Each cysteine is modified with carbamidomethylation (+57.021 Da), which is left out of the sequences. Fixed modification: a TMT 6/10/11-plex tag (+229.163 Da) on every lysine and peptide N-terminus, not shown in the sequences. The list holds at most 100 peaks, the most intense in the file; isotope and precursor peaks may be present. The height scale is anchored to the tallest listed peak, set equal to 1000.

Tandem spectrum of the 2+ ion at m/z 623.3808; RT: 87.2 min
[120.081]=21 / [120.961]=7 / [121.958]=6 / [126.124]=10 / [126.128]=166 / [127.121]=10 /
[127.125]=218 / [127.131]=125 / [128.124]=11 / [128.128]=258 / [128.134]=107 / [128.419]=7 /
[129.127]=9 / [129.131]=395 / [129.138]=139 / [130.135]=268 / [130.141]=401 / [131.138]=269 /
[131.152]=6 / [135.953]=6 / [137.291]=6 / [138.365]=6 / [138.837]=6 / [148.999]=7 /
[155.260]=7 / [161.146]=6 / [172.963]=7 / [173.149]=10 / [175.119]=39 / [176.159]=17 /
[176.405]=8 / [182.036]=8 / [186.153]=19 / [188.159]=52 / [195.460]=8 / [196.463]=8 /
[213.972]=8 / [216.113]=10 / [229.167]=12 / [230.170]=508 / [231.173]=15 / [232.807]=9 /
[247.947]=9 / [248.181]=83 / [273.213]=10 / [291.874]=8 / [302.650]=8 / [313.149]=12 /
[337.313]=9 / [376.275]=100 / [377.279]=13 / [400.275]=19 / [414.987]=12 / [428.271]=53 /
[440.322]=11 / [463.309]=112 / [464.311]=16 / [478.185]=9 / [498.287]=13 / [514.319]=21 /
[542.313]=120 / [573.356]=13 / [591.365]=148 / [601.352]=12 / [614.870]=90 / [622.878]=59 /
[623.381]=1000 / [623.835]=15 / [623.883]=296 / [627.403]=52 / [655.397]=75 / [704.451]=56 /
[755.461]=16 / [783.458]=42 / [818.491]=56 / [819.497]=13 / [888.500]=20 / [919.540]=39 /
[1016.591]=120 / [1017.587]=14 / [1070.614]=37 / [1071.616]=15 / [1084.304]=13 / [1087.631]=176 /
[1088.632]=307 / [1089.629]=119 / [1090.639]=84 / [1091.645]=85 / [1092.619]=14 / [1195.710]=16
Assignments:
* 376.275 = y1 +K
* 463.309 = y2 +S
* 591.365 = y3 +Q
* 704.451 = y4 +I
* 818.491 = y5 +N
* 919.540 = y6 +T
* 428.271 = b2 +PT
* 542.313 = b3 +N
* 655.397 = b4 +I
* 783.458 = b5 +Q
* 573.356 = y3-H2O
* 400.275 = a2
* 514.319 = a3
* 627.403 = a4
* 755.461 = a5
* 614.870 = parent-NH3²⁺
* 623.381 = parent²⁺
* 230.170 = tag ion
* 126.124 = reporter
* 126.128 = reporter
* 127.121 = reporter
* 127.125 = reporter
* 127.131 = reporter
* 128.124 = reporter
* 128.128 = reporter
* 128.134 = reporter
* 129.127 = reporter
* 129.131 = reporter
* 129.138 = reporter
* 130.135 = reporter
* 130.141 = reporter
* 131.138 = reporter
* 131.152 = reporter
* 231.173 = tag ion+i
* 377.279 = y1+i
* 464.311 = y2+i
* 623.883 = parent²⁺+i
* 819.497 = y5+i
Best match: PTNIQSK - secure, 99%
Modifications: only the fixed ones | Molecular formula: C49[13C]8H98N12[15N]2O16 | Monoisotopic mass: 1244.7494 Da | Error: -1.9 ppm | Intensity explained: 77% | Cleavages seen: 6 of 6 | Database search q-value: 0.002 | Protein match: Spectrin alpha chain, non-erythrocytic 1 (SPTAN1, Q13813) | Position in protein: 1582-1588

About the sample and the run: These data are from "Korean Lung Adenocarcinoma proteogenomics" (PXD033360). The sample derives from Homo sapiens. The digest was prepared with trypsin. Instrument: Q Exactive, HCD.